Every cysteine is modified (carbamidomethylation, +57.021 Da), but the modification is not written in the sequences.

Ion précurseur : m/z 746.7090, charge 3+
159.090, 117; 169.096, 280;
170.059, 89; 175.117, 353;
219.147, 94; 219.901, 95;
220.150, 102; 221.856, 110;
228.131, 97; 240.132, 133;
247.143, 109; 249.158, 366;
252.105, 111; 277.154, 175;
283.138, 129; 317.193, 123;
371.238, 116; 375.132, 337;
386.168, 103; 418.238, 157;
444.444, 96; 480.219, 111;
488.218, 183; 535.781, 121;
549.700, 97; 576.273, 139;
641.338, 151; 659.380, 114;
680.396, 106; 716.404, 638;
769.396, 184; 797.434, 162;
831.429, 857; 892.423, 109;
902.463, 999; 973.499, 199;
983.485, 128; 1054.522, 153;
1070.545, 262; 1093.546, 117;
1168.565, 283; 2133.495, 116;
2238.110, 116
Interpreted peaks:
y1 175.117
y3 317.193
y4 418.238
y6 659.380
y7 716.404
y8 831.429
y9 902.463
y10 973.499
y11 1070.545
y11^2 535.781
b2 277.154
b5 641.338
b6 769.396
b8 983.485
b9 1054.522
b10 1168.565
b10-NH3^2 576.273
a2 249.158
p 2238.110
PA internal 169.096
LN internal 228.131
PAA internal 240.132
ANP internal 283.138
HQVD internal 480.219
Rank 1: YILNHQVDANPAAN[Deamidated]GLQTAAR
ID confidence: 99%
Elemental formula: C96H152N30O32; Calculated monoisotopic mass: 2237.1189 Da; Precursor error: -6.1 ppm; Explained intensity: 73%; Bonds covered: 14 of 20; Protein match: Putative Adenosylcobinamide amidohydrolase (NITMOv2_1841, A0A0K2GBB9); Protein positions: 45-65; Species: Nitrospira moscoviensis; Observed mass: 2237.105 Da; Order not shown by the fragments: Y1-I2, L3-H5, V7-D8, L16-Q17

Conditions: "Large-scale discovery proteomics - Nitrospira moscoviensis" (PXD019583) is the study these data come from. Sample source (organism): Nitrospira moscoviensis. The sample: run type: fraction series; strain: M-1; genome: NZ_CP011801.1; material: cells; medium: NOB mineral salts medium with nitrite; setting: membrane bioreactor, steady state; extract: soluble protein fraction, high pH reversed-phase fractionated; fraction: high pH fraction 4. Digestion of the proteins employed trypsin. Instrument of acquisition: Q Exactive.